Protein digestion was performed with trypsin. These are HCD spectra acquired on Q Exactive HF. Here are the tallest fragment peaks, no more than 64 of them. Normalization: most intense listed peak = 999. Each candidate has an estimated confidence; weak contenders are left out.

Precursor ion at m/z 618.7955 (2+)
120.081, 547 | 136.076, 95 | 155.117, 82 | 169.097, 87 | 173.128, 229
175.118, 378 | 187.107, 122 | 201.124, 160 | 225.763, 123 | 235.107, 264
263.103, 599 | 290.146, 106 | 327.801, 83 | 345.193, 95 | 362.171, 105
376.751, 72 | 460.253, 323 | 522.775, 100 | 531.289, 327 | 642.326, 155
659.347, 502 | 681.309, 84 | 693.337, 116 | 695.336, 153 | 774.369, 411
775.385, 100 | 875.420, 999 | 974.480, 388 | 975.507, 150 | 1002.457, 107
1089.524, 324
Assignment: FDVTDQAGIDR
Confidence in the match: very strong, 99%
Monoisotopic mass: 1235.5782 Da | Error: -1.4 ppm | Explained intensity: 79% | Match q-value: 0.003 | Measured neutral mass: 1235.576 Da | Residues the ladder does not order: G8-I9
Explained peaks:
120.081, 547 <F immonium> | 136.076, 95 <?> | 155.117, 82 <?> | 169.097, 87 <?> | 173.128, 229 <VT-CO internal>
175.118, 378 <y1> | 187.107, 122 <?> | 201.124, 160 <VT internal> | 225.763, 123 <?> | 235.107, 264 <a2>
263.103, 599 <b2> | 290.146, 106 <y2> | 327.801, 83 <?> | 345.193, 95 <?> | 362.171, 105 <b3>
376.751, 72 <?> | 460.253, 323 <y4> | 522.775, 100 <?> | 531.289, 327 <y5> | 642.326, 155 <y6-NH3>
659.347, 502 <y6> | 681.309, 84 <?> | 693.337, 116 <?> | 695.336, 153 <?> | 774.369, 411 <y7>
775.385, 100 <?> | 875.420, 999 <y8> | 974.480, 388 <y9> | 975.507, 150 <?> | 1002.457, 107 <?>
1089.524, 324 <y10>